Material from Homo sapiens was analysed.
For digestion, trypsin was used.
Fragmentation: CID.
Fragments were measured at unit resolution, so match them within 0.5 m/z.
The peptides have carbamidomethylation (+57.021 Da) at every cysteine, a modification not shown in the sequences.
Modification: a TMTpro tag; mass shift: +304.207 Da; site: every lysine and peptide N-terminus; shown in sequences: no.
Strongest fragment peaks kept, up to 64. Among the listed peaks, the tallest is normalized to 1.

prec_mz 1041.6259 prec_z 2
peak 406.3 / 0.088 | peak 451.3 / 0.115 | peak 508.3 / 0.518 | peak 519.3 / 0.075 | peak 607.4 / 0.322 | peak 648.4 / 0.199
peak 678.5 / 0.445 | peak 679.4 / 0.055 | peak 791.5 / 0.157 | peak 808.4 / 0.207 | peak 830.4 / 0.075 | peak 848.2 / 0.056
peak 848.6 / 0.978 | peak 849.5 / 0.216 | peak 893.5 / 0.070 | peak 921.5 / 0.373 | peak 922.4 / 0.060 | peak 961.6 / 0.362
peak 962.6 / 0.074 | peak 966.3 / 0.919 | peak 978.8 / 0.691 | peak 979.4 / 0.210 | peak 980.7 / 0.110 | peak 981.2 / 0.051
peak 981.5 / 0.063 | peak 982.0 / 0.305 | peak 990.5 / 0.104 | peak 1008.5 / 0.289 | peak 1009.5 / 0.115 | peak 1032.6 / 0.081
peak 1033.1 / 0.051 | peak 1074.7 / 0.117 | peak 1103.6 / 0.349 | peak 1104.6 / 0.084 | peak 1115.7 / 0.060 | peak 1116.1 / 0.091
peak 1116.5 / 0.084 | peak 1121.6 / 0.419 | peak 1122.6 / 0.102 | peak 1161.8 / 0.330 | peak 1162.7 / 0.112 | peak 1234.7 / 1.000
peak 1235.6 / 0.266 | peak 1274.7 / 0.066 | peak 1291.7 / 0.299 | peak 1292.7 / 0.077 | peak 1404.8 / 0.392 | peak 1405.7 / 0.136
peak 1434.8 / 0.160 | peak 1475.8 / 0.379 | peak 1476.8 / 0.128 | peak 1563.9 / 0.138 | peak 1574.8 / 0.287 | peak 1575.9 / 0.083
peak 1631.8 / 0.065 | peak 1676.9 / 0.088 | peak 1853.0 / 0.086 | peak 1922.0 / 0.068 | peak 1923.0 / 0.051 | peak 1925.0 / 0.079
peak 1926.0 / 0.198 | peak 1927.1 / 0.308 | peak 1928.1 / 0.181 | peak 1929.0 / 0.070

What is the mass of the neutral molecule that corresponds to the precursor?
2081.237 Da, which is the difference m/z − 1.00728 multiplied by 2.

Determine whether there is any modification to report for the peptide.
No, none to report.

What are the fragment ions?
451.3 y1 +K | 508.3 y2 +G | 607.4 y3 +V | 678.5 y4 +A | 791.5 y5 +L | 848.6 y6 +G | 961.6 y7 +I | 1074.7 y8 +L | 1161.8 y9 +S | 1274.7 y10 +I | 1434.8 y11 +C | 1563.9 y12 +E | 1676.9 y13 +I | 406.3 b1 +T | 519.3 b2 +I | 648.4 b3 +E | 808.4 b4 +C | 921.5 b5 +I | 1008.5 b6 +S | 1121.6 b7 +L | 1234.7 b8 +I | 1291.7 b9 +G | 1404.8 b10 +L | 1475.8 b11 +A | 1574.8 b12 +V | 1631.8 b13 +G | 990.5 b6-H2O | 1103.6 b7-H2O | 893.5 a5 | 1032.6 precursor-H2O++ | 679.4 y4 isotope | 849.5 y6 isotope | 922.4 b5 isotope | 962.6 y7 isotope | 1009.5 b6 isotope | 1104.6 b7-H2O isotope | 1122.6 b7 isotope | 1162.7 y9 isotope | 1235.6 b8 isotope | 1292.7 b9 isotope | 1405.7 b10 isotope | 1476.8 b11 isotope | 1575.9 b12 isotope

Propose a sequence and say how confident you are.
TIECISLIGLAVGK [firm]

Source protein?
Importin-5 (IPO5, O00410), residues 557 to 570.

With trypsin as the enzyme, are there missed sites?
No, none.

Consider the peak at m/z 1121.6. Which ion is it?
m/z 1121.6 is due to b7, that is, the first 7 residues (TIECISL), charge 1+.